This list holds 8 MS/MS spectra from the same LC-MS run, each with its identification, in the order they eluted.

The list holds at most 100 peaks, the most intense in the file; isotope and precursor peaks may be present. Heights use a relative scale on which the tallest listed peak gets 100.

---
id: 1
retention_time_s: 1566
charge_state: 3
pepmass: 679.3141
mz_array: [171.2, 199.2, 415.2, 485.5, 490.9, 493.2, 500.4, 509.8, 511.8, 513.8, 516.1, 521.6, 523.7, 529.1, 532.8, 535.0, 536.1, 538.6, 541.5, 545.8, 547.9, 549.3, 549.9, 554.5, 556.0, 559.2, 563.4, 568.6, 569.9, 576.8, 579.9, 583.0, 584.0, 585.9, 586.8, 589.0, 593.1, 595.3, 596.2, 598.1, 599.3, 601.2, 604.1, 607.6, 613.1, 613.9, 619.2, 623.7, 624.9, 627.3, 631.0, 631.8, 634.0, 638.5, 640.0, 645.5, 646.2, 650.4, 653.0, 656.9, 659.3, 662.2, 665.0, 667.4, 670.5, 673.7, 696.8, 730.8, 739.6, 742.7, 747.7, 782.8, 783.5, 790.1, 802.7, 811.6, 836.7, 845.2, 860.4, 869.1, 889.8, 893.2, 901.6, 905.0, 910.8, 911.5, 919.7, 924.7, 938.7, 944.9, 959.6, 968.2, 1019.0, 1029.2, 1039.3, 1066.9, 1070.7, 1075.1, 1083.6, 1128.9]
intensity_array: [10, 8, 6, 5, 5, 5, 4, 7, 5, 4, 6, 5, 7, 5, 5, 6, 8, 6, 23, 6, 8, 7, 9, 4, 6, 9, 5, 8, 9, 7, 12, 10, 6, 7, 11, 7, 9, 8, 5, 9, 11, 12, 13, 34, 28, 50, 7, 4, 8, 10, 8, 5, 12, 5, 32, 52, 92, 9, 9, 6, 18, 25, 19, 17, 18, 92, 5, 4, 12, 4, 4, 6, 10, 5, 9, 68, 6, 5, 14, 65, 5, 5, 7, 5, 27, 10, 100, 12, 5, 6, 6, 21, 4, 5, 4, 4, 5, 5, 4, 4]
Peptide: TPTDGSNHESNSHINRNR (99%)
Elemental formula: C79H126N32O32
Precursor mass error: -0.5 ppm
Annotation:
mz,ion
171.2,a2+
199.2,b2+
415.2,b4+
513.8,b10++
549.3,y9++
559.2,b6+ or y4+
579.9,y15+++
613.9,y10++
739.6,y12++ or b14++
782.8,y13++
811.6,y14++
869.1,y15++
919.7,y16++
968.2,y17++

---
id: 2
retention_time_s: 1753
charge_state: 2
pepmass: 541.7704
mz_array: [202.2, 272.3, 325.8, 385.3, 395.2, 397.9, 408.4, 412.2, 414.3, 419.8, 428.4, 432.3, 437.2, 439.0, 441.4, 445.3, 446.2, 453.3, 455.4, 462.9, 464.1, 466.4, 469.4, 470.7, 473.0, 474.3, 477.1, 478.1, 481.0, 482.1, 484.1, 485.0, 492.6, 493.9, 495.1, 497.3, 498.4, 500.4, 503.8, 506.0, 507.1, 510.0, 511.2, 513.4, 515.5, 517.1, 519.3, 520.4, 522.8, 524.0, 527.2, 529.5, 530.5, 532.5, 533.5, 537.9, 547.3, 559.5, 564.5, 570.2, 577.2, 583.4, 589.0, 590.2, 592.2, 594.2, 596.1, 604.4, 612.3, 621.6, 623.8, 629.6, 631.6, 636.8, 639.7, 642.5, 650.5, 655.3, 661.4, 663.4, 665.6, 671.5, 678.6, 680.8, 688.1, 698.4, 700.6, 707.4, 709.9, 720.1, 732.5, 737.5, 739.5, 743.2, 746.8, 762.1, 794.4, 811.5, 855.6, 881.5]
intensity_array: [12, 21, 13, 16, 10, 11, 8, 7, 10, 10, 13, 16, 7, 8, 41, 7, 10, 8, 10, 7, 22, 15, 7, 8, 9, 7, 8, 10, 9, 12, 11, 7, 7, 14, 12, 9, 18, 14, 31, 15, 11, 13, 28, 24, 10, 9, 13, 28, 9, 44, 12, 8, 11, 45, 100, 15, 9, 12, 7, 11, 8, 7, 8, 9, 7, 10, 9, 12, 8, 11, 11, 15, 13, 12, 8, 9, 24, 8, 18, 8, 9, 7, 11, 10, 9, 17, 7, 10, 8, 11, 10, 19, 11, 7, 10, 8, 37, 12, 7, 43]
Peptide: SNSGSHQLPR (99%)
Elemental formula: C43H71N17O16
Precursor mass error: -0.2 ppm
Annotation:
mz,ion
202.2,b2+
272.3,y2+
385.3,y3+
441.4,y8++
513.4,y4+
532.5,precursor-H2O++
570.2,b6+
650.5,y5+
698.4,b7+
737.5,y6+
794.4,y7+
811.5,b8+
881.5,y8+

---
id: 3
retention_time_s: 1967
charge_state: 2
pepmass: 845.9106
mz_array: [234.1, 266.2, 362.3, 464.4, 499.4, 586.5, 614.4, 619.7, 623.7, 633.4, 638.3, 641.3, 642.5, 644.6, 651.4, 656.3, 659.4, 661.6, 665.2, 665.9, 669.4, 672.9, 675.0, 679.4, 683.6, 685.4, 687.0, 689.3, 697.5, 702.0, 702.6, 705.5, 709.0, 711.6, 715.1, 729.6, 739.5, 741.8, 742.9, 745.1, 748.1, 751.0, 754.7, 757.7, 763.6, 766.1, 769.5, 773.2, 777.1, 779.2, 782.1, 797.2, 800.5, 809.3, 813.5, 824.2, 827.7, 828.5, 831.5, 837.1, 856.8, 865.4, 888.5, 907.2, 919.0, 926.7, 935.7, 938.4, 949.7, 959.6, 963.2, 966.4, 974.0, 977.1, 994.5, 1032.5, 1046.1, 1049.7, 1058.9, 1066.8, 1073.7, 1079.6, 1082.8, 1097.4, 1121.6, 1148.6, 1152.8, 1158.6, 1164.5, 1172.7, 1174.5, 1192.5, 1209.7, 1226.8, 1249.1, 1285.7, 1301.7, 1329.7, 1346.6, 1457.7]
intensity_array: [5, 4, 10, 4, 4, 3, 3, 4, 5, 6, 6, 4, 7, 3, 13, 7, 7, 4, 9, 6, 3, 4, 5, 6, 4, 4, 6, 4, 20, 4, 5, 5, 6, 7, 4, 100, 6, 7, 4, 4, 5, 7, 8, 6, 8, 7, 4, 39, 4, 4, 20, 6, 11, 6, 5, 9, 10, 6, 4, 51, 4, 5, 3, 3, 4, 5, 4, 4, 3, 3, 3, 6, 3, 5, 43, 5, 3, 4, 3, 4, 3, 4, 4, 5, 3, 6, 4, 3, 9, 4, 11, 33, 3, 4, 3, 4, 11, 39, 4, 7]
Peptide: AC[+57.0215]C[+57.0215]FARVEPTHKSK (99%)
Elemental formula: C71H115N23O21S2
Precursor mass error: -0.8 ppm
Annotation:
mz,ion
234.1,y2+
362.3,y3+
499.4,y4+
679.4,y6-H2O+
697.5,y6+
729.6,b12++
773.2,b13++
837.1,precursor-H2O++
865.4,b7+
966.4,a8+
994.5,b8+
1152.8,y10+
1164.5,a10+
1174.5,b10-H2O+
1192.5,b10+
1301.7,a11+
1329.7,b11+
1457.7,b12+

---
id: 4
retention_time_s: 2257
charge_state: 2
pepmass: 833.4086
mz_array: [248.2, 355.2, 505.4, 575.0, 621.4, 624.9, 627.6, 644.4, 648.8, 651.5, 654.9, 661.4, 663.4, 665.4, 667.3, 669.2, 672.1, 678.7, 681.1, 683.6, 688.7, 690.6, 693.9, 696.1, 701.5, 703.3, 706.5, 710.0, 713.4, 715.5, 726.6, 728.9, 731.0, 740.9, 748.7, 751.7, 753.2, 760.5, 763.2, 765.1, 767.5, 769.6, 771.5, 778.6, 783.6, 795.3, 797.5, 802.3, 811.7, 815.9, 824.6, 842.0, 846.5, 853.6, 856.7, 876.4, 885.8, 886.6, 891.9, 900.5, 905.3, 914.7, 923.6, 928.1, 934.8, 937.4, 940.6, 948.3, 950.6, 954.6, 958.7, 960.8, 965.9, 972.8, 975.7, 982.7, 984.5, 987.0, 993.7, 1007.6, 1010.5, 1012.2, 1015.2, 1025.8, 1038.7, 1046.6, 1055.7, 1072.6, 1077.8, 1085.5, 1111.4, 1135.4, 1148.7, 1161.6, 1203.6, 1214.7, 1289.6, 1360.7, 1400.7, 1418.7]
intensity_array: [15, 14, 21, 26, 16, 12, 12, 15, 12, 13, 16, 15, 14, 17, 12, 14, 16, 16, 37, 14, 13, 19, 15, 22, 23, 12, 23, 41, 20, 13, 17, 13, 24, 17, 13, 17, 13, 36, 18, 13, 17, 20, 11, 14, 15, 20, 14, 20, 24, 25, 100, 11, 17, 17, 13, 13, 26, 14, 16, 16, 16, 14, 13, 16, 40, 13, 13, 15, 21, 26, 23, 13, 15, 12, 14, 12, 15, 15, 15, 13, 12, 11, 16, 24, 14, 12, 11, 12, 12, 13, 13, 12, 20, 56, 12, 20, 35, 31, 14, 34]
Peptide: GFTPDGRDLSDKETK (99%)
Elemental formula: C70H112N20O27
Precursor mass error: +1.2 ppm
Annotation:
mz,ion
248.2,y2+
505.4,y4+
681.1,y12++
710.0,b13++
713.4,b7-H2O+
760.5,b14++
824.6,precursor-H2O++
1046.6,b10+
1148.7,y10+
1161.6,b11+
1289.6,b12+
1360.7,y12+
1418.7,b13+

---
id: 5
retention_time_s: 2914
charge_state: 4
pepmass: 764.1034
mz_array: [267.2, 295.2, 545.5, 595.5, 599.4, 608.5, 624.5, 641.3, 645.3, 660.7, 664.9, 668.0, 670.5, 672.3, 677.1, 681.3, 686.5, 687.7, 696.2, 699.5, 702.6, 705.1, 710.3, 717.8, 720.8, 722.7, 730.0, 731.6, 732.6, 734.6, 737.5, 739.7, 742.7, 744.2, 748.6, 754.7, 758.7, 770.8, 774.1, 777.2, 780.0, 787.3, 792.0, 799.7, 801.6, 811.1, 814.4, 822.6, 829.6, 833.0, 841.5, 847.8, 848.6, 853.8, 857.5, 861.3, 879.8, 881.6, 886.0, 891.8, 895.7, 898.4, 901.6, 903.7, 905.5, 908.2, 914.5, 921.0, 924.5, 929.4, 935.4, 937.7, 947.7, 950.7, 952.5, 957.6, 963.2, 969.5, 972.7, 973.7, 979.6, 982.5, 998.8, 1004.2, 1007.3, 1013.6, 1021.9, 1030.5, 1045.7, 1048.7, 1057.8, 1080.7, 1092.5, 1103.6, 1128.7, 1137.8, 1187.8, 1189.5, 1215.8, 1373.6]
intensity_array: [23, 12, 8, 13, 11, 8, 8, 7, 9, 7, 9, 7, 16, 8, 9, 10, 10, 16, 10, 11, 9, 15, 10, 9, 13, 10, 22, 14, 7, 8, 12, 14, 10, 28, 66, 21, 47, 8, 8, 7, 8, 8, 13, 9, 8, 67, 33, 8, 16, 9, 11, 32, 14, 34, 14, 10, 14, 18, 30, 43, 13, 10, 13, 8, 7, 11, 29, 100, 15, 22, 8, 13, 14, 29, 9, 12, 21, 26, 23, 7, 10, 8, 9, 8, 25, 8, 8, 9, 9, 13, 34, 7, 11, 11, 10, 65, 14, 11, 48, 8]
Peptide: M[+15.9949]FSNQGVC[+57.0215]TLEIRKPSPYDGGTYTC[+57.0215]R (99%)
Elemental formula: C129H201N37O43S3
Precursor mass error: +0.1 ppm
Annotation:
mz,ion
267.2,a2+
295.2,b2+
595.5,y10++
599.4,y4+
681.3,b6+
758.7,y19+++
777.2,b13++
811.1,y21+++
814.4,y7+
829.6,y14++
853.8,y22+++
886.0,y15++
891.8,y23+++
929.4,y8+
950.7,y16++
1007.3,y17++
1057.8,y18++
1092.5,y9+
1137.8,y19++
1189.5,y10+
1215.8,y21++
1373.6,y12+

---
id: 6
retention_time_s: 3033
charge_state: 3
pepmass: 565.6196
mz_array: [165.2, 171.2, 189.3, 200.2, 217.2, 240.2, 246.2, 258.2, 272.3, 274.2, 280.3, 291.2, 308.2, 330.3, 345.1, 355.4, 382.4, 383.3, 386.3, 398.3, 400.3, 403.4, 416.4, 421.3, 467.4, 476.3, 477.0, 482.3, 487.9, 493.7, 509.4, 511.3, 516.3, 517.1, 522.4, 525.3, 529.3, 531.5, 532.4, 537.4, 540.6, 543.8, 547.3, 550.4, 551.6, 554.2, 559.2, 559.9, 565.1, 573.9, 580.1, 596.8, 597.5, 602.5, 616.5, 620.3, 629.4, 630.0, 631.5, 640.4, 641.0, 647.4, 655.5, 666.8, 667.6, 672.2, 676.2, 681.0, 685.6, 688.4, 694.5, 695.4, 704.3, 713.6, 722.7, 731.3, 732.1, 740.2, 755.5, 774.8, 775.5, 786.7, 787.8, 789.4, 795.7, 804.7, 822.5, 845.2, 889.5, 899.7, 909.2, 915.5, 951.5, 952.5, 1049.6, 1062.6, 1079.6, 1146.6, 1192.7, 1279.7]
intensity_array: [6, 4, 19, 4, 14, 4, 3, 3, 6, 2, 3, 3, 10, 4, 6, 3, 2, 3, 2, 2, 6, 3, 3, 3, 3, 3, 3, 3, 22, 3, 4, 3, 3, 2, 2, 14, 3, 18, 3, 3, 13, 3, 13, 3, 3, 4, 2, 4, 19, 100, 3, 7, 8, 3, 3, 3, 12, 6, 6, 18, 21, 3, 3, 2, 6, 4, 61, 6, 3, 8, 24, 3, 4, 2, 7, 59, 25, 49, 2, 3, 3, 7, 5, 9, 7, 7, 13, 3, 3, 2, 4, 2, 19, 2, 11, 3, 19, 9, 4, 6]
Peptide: SEQASIQEKFFQPR (99%)
Elemental formula: C75H115N21O24
Precursor mass error: -3.2 ppm
Annotation:
mz,ion
189.3,a2+
217.2,b2+
345.1,b3+
400.3,y3+
476.3,y7++
487.9,y12-H2O+++ or y12-NH3+++
529.3,y4-H2O+
531.5,y8-H2O++
540.6,y8++
547.3,y4+
596.8,y9++
640.4,y10++
676.2,y11++
694.5,y5+
695.4,y5+ isotope
740.2,y12++
822.5,y6+
951.5,y7+
952.5,y7+ isotope
1079.6,y8+
1192.7,y9+
1279.7,y10+

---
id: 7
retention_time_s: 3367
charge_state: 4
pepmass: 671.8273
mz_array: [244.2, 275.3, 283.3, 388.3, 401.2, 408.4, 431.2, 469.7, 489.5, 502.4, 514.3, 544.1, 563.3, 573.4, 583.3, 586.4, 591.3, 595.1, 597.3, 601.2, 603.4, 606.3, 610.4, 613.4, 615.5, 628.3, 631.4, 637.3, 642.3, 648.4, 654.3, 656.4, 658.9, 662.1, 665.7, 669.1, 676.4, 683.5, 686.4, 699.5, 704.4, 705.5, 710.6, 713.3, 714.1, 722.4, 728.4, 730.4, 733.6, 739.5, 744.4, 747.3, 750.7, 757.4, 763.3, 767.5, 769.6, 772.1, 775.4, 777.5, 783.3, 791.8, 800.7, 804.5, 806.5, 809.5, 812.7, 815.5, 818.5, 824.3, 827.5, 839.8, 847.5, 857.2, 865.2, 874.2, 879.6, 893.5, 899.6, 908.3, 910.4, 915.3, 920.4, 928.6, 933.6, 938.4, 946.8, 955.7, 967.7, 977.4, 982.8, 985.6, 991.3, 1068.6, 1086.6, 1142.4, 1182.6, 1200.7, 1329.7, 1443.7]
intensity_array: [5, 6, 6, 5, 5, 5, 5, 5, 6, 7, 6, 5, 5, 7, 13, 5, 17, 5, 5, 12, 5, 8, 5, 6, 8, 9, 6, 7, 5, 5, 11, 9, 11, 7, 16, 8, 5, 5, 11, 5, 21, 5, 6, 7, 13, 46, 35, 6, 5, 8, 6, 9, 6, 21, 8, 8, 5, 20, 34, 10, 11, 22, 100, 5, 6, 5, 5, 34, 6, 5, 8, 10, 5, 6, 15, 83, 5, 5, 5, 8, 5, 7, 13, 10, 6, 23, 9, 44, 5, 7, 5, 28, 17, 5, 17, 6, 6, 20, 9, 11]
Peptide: TAEEC[+57.0215]LAYFGVNENTGLSPEQVKK (99%)
Elemental formula: C116H182N30O41S
Precursor mass error: +0.1 ppm
Annotation:
mz,ion
275.3,y2+
431.2,b4+
502.4,y4+
583.3,y16+++
591.3,b5+
613.4,y5-H2O+
631.4,y5+
656.4,y12-H2O++
665.7,y12++
704.4,b6+
705.5,b6+ isotope
722.4,y13++
728.4,y6+
747.3,a7+
757.4,b7-H2O+
772.1,y14++
775.4,b7+
800.7,y15++
815.5,y7+
874.2,y16++
920.4,b8-H2O+
928.6,y8+
938.4,b8+
955.7,y17++
967.7,y9-H2O+
985.6,y9+
991.3,y18++
1068.6,y10-H2O+
1086.6,y10+
1142.4,b10+
1182.6,y11-H2O+
1200.7,y11+
1329.7,y12+
1443.7,y13+

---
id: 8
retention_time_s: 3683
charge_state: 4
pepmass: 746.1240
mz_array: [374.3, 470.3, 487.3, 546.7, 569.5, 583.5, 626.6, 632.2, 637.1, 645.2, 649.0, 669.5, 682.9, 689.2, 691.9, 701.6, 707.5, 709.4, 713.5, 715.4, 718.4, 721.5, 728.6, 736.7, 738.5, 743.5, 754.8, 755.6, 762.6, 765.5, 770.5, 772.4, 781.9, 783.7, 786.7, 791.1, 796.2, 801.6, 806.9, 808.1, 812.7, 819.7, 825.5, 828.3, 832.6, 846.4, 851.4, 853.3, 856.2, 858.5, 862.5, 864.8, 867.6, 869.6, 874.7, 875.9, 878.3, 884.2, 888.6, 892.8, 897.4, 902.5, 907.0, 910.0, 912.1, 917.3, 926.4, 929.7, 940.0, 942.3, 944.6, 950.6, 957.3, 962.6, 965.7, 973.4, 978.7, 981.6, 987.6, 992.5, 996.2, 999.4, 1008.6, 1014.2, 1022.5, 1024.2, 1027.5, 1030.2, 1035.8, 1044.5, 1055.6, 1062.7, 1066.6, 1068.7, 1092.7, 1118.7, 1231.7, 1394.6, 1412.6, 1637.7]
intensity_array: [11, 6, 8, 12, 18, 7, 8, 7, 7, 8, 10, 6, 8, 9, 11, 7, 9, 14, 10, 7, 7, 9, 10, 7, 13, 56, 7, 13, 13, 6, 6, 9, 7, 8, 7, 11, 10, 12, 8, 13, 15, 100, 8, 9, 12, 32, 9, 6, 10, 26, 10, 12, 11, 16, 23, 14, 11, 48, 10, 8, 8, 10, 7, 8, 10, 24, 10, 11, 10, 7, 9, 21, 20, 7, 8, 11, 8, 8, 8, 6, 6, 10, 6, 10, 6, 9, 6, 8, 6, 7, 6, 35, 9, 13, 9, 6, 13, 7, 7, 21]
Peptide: FKPGDTVIPLYIPQC[+57.0215]GEC[+57.0215]KFC[+57.0215]LNPK (99%)
Elemental formula: C135H209N33O37S3
Precursor mass error: +0.7 ppm
Annotation:
mz,ion
721.5,b13++
819.7,y13++
858.5,b8+
888.6,y7-H2O+
1014.2,y16++
1062.7,y17++
1066.6,y8+
1068.7,b10+
1231.7,b11+
1394.6,y11-H2O+
1412.6,y11+
1637.7,y13+

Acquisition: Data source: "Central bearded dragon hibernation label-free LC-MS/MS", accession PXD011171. Source species: Pogona vitticeps. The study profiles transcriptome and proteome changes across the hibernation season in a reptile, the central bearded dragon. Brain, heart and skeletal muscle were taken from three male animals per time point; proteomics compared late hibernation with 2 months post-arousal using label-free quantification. The digesting enzyme was trypsin. Mass spectrometer used: Orbitrap Fusion Lumos. Fragments were measured at unit resolution, so match them within 0.5 m/z.